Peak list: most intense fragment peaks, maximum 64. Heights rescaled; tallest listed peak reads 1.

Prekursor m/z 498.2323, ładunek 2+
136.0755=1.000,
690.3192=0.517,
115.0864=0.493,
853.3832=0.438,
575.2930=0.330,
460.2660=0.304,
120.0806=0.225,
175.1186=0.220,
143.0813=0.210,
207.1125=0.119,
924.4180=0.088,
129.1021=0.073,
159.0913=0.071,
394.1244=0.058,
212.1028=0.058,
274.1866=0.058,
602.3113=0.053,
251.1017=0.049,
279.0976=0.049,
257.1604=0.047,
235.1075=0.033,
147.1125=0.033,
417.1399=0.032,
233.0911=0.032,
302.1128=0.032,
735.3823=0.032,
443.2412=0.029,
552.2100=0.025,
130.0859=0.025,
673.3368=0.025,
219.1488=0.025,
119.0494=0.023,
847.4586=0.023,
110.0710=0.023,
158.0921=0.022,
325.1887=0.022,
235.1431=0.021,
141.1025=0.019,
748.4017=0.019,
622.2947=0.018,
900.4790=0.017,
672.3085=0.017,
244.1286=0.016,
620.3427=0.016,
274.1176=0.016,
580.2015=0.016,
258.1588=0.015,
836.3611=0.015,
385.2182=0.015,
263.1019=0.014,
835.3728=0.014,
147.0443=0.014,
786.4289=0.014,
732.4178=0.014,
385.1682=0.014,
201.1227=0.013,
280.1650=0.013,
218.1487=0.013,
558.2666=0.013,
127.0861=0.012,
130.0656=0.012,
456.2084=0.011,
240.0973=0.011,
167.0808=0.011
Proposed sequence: AAYDDWVR
How sure: 0.99
Explained intensity: 81% | Bond coverage: 7 of 7 | Protein's organism: Cupriavidus metallidurans | Order not shown by the fragments: none
Explained peaks:
136.0755=1.000 [Y immonium],
690.3192=0.517 [y5],
115.0864=0.493 [a2],
853.3832=0.438 [y6],
575.2930=0.330 [y4],
460.2660=0.304 [y3],
120.0806=0.225 [n/a],
175.1186=0.220 [y1],
143.0813=0.210 [b2],
207.1125=0.119 [int(AY-CO)],
924.4180=0.088 [y7],
129.1021=0.073 [n/a],
159.0913=0.071 [W immonium],
394.1244=0.058 [int(YDD)],
212.1028=0.058 [n/a],
274.1866=0.058 [y2],
602.3113=0.053 [n/a],
251.1017=0.049 [int(YD-CO)],
279.0976=0.049 [int(YD)],
257.1604=0.047 [y2-NH3],
235.1075=0.033 [int(AY)],
147.1125=0.033 [n/a],
417.1399=0.032 [int(DDW)],
233.0911=0.032 [n/a],
302.1128=0.032 [int(DW)],
735.3823=0.032 [n/a],
443.2412=0.029 [y3-NH3],
552.2100=0.025 [n/a],
130.0859=0.025 [n/a],
673.3368=0.025 [n/a],
219.1488=0.025 [n/a],
119.0494=0.023 [n/a],
847.4586=0.023 [n/a],
110.0710=0.023 [n/a],
158.0921=0.022 [y1-NH3],
325.1887=0.022 [n/a],
235.1431=0.021 [n/a],
141.1025=0.019 [n/a],
748.4017=0.019 [n/a],
622.2947=0.018 [n/a],
900.4790=0.017 [n/a],
672.3085=0.017 [y5-H2O],
244.1286=0.016 [n/a],
620.3427=0.016 [n/a],
274.1176=0.016 [int(DW-CO)],
580.2015=0.016 [int(YDDW)],
258.1588=0.015 [n/a],
836.3611=0.015 [y6-NH3],
385.2182=0.015 [n/a],
263.1019=0.014 [n/a],
835.3728=0.014 [y6-H2O],
147.0443=0.014 [n/a],
786.4289=0.014 [n/a],
732.4178=0.014 [n/a],
385.1682=0.014 [n/a],
201.1227=0.013 [n/a],
280.1650=0.013 [n/a],
218.1487=0.013 [n/a],
558.2666=0.013 [y4-NH3],
127.0861=0.012 [n/a],
130.0656=0.012 [n/a],
456.2084=0.011 [n/a],
240.0973=0.011 [n/a],
167.0808=0.011 [n/a]

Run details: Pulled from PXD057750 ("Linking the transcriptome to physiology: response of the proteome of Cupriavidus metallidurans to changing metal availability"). Sampled organism(s): Cupriavidus metallidurans CH34. Sample details: medium: Tris-buffered mineral salt medium with sodium gluconate. enzyme=trypsin. The peptide ions were fragmented by HCD; the mass spectrometer was Orbitrap Exploris 480.